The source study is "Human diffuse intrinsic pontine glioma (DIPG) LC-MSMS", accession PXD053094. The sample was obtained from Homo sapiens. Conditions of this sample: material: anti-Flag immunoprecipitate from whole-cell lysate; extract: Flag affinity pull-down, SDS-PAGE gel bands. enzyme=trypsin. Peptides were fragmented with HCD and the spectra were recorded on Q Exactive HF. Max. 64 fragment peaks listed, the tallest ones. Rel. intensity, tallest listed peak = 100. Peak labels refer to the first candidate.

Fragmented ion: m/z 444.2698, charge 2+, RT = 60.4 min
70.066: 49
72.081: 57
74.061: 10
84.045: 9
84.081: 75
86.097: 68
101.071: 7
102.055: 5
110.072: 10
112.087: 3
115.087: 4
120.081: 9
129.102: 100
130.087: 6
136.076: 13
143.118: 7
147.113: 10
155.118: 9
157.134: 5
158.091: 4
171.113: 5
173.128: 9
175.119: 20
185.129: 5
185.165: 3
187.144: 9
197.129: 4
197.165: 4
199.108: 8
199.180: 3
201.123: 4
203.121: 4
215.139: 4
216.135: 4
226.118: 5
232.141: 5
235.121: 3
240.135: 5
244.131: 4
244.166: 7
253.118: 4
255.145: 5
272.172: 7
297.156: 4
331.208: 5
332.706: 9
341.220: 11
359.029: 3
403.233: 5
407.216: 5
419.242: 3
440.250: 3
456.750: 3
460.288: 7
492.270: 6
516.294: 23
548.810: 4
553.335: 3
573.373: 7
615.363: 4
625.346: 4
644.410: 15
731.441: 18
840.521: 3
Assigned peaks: 175.12 is y1, 460.29 is y4, 573.37 is y5, 644.41 is y6, 731.44 is y7, 244.13 is b2, 158.09 is y1-NH3, 226.12 is b2-H2O, 297.16 is b3-H2O, 129.10 is a1, 216.14 is a2, 157.13 is int(AL-CO), 173.13 is int(LS-CO), 185.13 is int(AL), 201.12 is int(LS), 72.08 is imm. V, 86.10 is imm. L/I, 112.09 is imm. R-NH3
What it could be: {"[+57.0215]-VSALSVVR": "favoured, 70%", "anything else": "outside chance, 30%"}
Measured neutral mass: 886.525 Da